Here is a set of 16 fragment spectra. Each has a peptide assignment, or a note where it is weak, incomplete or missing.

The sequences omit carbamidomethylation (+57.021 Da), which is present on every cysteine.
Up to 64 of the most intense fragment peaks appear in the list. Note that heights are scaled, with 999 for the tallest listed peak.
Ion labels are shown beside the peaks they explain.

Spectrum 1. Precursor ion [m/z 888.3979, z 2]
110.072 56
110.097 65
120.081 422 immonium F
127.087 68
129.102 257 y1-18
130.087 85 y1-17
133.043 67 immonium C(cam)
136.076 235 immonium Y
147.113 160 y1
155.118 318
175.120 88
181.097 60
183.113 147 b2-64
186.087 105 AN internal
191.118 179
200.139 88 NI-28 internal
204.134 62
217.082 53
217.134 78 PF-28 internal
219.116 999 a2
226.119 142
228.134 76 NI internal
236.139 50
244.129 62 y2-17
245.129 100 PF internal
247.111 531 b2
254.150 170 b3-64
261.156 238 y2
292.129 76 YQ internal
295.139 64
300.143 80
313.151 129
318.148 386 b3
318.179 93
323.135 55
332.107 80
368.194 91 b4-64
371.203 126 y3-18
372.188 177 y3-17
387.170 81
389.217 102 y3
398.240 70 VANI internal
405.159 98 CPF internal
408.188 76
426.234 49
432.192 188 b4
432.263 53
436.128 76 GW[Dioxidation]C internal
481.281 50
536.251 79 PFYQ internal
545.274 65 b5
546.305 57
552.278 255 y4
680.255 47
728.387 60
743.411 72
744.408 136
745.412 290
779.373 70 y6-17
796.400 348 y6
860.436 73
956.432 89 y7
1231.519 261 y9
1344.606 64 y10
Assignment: M[Oxidation]VANIGW[Dioxidation]CPFYQNK 0.90

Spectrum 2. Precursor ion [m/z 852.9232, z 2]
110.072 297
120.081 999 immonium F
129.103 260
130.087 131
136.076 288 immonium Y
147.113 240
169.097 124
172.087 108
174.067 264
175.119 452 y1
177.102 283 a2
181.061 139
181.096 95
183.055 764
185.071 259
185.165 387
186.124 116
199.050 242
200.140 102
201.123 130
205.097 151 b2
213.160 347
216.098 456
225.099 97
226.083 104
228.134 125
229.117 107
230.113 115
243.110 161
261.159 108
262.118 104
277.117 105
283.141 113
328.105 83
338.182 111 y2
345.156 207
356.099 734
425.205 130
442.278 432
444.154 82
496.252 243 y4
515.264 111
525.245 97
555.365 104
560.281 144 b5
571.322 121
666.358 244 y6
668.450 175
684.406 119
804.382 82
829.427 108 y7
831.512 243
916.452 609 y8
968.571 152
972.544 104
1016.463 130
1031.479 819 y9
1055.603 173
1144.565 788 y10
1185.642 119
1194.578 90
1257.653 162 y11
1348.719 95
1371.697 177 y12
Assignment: GFQNLIDSYGIASYR picked at isotope +1 0.99

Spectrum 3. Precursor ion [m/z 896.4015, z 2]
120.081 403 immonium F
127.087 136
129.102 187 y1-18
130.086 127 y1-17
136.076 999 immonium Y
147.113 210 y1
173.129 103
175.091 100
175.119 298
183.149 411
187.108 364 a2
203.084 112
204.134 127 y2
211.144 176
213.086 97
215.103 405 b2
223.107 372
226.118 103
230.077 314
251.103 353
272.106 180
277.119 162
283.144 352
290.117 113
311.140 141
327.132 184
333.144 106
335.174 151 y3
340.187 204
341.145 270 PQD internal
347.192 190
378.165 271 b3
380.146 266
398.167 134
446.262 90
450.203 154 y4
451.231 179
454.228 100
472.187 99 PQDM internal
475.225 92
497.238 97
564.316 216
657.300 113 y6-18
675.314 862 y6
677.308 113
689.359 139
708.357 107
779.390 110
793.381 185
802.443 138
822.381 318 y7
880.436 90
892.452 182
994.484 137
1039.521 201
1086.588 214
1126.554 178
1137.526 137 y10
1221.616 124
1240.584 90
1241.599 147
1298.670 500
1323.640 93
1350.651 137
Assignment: DVYFESDIFPQDMGK picked at isotope +1 0.98

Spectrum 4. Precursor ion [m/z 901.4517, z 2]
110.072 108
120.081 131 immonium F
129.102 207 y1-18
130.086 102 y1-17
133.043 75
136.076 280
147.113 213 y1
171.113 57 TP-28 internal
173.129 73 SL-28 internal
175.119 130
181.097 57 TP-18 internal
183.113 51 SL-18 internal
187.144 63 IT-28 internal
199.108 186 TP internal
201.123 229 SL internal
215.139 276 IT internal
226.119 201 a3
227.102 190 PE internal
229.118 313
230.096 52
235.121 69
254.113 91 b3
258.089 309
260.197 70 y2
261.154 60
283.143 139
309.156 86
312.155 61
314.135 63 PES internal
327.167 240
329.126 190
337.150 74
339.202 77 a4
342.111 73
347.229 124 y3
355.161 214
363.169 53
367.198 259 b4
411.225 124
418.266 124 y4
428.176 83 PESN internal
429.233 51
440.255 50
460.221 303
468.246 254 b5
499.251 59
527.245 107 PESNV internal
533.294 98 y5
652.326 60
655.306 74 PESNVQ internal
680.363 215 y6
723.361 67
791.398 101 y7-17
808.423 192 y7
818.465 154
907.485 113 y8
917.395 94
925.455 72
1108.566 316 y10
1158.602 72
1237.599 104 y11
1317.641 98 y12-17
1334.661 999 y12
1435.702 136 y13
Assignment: D[Dehydrated]GVITPESNVQFDASLK 0.85

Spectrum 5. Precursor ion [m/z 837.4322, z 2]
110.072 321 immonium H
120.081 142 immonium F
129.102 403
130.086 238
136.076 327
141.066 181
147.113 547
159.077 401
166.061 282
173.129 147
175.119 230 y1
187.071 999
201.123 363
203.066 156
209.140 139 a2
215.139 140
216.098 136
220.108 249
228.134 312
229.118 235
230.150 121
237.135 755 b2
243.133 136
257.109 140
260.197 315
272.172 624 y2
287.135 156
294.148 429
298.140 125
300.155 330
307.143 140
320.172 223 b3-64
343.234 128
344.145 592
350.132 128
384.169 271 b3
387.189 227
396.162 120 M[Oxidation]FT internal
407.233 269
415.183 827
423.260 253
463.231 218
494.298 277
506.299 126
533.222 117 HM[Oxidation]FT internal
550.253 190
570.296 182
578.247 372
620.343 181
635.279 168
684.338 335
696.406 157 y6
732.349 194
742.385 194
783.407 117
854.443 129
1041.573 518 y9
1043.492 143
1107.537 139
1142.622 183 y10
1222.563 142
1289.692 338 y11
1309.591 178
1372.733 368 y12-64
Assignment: VHM[Oxidation]FTPFTPVVEPR picked at isotope +1 0.99

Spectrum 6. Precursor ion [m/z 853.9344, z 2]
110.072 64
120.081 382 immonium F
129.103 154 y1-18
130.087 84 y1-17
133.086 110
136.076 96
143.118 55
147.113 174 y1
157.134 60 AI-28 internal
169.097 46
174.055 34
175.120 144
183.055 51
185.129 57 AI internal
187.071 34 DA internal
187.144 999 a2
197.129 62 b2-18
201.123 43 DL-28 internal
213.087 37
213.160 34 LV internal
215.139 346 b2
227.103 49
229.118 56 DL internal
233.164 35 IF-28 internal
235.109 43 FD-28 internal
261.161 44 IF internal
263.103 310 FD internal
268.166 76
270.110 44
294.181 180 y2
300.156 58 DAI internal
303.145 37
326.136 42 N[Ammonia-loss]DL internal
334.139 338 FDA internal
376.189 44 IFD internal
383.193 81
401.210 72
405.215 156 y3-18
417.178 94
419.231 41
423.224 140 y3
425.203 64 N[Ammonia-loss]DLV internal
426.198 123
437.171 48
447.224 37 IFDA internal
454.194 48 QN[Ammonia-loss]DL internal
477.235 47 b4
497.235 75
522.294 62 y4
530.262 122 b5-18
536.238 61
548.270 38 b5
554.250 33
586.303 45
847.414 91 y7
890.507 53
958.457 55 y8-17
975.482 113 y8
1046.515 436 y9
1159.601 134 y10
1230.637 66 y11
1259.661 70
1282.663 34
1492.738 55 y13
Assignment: TIFDAIAQN[Ammonia-loss]DLVEFK 0.65 or TIFDAIAQ[Ammonia-loss]NDLVEFK 0.05

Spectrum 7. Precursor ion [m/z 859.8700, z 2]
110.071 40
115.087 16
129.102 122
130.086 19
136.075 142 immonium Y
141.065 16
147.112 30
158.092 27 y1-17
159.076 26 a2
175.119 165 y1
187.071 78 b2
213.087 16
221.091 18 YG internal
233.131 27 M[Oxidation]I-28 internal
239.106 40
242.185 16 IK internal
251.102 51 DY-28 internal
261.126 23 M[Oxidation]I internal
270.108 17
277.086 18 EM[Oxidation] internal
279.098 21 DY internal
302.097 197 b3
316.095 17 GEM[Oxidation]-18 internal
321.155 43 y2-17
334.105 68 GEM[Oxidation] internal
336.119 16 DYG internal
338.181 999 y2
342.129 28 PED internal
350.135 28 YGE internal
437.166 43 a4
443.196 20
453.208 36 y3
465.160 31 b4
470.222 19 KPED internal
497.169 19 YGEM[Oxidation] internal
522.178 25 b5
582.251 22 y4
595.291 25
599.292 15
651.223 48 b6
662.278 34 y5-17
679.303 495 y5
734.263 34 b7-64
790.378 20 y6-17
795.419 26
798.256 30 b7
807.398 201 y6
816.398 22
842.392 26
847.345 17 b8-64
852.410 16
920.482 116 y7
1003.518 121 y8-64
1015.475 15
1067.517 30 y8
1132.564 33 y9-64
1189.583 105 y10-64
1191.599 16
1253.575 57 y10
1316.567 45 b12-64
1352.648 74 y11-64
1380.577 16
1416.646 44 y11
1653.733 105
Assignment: ADDYGEM[Oxidation]IKPEDYR picked at isotope +1 0.99

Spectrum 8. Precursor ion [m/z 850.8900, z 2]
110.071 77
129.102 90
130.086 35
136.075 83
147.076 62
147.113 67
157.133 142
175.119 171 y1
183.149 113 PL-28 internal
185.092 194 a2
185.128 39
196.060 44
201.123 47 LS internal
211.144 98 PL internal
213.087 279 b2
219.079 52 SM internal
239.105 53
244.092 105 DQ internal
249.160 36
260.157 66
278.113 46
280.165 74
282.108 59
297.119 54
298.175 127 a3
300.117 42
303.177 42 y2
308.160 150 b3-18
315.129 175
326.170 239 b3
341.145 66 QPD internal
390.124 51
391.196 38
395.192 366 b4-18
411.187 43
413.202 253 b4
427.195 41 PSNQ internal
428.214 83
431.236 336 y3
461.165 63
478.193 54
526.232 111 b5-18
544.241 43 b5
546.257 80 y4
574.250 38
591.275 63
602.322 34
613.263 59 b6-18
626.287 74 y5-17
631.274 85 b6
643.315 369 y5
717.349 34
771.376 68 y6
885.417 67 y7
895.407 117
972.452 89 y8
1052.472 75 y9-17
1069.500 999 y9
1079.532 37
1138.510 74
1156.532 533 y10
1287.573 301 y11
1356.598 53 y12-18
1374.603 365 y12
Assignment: DPLSMSPSNQPDQQR picked at isotope +1 0.99

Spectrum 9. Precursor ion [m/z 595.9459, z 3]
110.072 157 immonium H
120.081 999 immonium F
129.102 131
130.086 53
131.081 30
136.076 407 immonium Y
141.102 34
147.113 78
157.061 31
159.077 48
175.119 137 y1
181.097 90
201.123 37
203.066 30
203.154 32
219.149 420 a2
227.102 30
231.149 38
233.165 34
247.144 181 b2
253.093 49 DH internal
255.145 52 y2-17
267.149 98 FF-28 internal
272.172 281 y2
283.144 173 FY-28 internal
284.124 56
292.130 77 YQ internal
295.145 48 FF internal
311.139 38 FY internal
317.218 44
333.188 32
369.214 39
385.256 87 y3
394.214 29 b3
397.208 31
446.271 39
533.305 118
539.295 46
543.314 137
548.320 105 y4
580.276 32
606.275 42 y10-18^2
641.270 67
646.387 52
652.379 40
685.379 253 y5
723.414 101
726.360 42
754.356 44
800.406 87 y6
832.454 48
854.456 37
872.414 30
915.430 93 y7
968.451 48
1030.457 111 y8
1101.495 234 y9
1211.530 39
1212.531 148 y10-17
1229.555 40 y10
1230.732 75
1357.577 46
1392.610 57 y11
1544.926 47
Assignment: VFFYQADDDHYIPR 0.99

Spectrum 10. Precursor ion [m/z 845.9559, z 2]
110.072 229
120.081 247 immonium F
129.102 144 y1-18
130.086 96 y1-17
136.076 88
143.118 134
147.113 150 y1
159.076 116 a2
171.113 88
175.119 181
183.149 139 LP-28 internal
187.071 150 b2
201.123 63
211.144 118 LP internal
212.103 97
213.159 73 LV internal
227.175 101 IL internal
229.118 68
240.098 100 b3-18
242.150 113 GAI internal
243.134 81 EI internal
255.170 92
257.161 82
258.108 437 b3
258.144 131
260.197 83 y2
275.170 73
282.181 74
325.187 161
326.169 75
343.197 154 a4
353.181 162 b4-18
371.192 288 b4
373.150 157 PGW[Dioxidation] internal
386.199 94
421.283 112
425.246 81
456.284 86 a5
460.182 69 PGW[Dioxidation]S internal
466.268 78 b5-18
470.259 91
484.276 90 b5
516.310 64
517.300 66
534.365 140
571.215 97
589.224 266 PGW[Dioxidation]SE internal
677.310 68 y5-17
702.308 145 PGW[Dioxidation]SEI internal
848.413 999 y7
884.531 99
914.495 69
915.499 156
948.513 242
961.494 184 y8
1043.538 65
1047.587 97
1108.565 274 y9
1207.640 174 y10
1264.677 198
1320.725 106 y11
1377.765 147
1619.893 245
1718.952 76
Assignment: EGAILVFLPGW[Dioxidation]SEIK 0.85

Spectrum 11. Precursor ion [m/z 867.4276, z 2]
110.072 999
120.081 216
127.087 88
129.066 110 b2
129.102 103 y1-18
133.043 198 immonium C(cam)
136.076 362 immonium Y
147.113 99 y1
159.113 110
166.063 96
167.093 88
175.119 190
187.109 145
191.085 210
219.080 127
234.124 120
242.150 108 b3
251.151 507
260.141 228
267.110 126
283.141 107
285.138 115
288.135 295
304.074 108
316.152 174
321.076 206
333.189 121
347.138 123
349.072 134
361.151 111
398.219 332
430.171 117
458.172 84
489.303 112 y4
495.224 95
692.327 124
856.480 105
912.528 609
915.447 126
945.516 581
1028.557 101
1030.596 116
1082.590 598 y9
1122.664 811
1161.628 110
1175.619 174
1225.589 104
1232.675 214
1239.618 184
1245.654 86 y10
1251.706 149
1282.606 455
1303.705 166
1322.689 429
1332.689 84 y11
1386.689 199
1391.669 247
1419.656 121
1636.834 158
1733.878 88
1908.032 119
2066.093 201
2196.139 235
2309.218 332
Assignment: AGICSYPYAYVQLTK 0.80

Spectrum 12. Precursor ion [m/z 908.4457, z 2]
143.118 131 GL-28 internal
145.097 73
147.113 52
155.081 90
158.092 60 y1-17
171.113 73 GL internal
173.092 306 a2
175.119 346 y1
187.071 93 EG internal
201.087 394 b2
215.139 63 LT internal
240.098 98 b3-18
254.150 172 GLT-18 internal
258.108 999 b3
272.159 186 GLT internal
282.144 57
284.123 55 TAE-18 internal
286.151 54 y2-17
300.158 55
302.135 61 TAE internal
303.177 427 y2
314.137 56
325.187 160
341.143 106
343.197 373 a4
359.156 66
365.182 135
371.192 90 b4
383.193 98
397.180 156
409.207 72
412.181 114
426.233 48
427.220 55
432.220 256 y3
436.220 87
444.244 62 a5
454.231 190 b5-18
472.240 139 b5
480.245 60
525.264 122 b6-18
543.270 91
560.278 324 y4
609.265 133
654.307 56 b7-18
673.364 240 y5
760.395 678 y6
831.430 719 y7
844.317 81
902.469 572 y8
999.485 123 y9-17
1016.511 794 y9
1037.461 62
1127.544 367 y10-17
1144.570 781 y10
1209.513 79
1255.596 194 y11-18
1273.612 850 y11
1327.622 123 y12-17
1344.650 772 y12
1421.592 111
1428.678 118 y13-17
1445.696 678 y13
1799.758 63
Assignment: AEGLTAEQNAASLQEQR 0.99

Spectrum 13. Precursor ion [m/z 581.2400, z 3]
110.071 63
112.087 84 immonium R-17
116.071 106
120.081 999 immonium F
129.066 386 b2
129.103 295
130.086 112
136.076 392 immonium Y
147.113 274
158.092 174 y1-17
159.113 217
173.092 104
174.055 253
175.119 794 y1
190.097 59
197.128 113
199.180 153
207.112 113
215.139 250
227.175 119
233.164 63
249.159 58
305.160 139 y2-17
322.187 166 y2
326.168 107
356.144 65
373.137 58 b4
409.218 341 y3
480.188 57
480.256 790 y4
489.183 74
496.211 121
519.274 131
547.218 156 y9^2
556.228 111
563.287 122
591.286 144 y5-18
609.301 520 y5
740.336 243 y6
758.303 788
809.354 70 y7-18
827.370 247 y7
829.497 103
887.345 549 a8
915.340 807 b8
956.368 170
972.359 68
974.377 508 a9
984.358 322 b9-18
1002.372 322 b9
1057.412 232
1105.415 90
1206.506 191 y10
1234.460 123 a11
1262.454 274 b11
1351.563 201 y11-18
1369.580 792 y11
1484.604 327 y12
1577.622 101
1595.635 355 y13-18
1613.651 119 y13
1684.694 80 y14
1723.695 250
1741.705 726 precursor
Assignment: GAEDYLVESMEASFR plus a calcium ion in place of two protons (+37.947 Da), site not determined 0.90

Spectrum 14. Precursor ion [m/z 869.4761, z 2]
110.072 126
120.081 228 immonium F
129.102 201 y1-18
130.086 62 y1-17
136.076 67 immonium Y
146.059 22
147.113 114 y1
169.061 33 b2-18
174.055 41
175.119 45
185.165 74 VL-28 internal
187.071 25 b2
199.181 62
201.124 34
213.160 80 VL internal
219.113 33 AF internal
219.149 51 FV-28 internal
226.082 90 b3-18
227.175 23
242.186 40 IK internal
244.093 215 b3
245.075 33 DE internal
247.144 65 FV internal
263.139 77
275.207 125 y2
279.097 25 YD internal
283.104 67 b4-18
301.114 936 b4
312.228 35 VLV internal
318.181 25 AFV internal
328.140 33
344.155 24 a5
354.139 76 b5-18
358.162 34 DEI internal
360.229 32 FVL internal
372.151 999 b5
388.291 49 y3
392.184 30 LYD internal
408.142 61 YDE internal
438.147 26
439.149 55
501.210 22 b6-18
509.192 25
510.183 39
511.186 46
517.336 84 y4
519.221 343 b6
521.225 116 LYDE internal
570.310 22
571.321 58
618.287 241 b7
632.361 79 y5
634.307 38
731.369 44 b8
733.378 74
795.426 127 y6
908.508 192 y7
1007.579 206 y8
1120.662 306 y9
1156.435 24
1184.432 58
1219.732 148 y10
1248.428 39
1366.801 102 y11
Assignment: [Formyl]-GTGGAFVLVLYDEIKK 0.90

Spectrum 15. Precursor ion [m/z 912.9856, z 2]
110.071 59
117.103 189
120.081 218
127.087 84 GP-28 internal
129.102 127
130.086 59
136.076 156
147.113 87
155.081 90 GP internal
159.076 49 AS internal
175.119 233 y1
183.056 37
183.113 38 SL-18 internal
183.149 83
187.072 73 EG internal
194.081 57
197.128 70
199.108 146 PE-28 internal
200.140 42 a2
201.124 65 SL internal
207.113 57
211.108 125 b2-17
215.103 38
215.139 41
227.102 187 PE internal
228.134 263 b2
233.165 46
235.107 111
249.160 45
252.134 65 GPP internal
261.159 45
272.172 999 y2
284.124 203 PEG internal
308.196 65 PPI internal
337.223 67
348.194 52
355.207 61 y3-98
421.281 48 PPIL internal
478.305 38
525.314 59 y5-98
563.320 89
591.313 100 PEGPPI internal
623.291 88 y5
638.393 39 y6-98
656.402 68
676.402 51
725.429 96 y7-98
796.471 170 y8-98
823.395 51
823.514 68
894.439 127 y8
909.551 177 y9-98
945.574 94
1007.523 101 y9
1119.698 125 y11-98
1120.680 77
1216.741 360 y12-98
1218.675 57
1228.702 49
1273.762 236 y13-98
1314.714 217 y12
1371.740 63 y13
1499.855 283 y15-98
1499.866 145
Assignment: VQPEGPPILASLGLT[Phospho]PR 0.99

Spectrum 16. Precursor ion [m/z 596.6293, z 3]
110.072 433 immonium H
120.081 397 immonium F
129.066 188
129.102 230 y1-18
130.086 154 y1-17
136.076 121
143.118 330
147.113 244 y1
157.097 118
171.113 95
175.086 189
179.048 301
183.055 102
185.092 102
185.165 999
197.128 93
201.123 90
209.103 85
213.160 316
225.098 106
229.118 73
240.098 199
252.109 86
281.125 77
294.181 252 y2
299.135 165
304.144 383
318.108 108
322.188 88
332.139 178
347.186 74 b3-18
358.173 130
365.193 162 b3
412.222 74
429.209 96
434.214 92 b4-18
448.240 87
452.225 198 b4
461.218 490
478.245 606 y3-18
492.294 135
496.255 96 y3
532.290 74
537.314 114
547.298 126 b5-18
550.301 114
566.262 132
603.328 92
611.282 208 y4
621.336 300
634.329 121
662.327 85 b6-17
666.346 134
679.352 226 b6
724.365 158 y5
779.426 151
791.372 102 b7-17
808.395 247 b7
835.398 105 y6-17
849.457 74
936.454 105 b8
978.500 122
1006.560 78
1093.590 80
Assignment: LNHSLNEQQIDW[Oxidation]FK 0.90

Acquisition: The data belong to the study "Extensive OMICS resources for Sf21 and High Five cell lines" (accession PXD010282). The study covers Spodoptera frugiperda and Trichoplusia ni. Digested with trypsin. The peak lists were processed by MaxQuant, which moves fragments of known charge to their 1+ m/z.